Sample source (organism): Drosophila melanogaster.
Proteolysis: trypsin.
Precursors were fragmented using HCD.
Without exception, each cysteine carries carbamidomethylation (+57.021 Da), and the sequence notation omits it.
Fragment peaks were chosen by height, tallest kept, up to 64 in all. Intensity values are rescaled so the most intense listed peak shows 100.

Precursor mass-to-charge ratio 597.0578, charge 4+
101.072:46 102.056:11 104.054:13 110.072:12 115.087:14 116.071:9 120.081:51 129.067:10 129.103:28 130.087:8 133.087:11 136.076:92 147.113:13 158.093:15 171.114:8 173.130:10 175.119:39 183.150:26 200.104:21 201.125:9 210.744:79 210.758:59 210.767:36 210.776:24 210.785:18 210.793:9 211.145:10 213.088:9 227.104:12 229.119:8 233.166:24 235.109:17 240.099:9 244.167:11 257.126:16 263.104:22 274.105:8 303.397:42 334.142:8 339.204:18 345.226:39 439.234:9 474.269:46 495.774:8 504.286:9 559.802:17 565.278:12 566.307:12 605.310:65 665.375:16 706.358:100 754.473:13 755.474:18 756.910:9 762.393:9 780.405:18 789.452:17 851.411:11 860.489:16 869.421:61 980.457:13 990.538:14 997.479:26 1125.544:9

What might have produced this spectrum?
* SKHNVVDPLQAAQQYTMEGLR (99%)

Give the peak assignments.
101.072: imm(Q); 102.056: imm(E); 104.054: imm(M); 110.072: imm(H); 136.076: imm(Y); 158.093: y1-NH3+; 171.114: int GL; 175.119: y1+; 183.150: int PL-CO; 200.104: int QA; 211.145: int PL; 213.088: int DP; 257.126: int QQ; 339.204: int PLQ; 345.226: y3+; 439.234: b8++; 474.269: y4+; 495.774: b9++; 559.802: b10++; 566.307: b5+; 605.310: y5+; 665.375: b6+; 706.358: y6+; 762.393: b7-H2O+; 780.405: b7+; 851.411: y7-H2O+; 869.421: y7+; 980.457: y8-NH3+; 990.538: b9+; 997.479: y8+; 1125.544: y9+

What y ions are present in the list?
y1, y3, y4, y5, y6, y7, y8 and y9.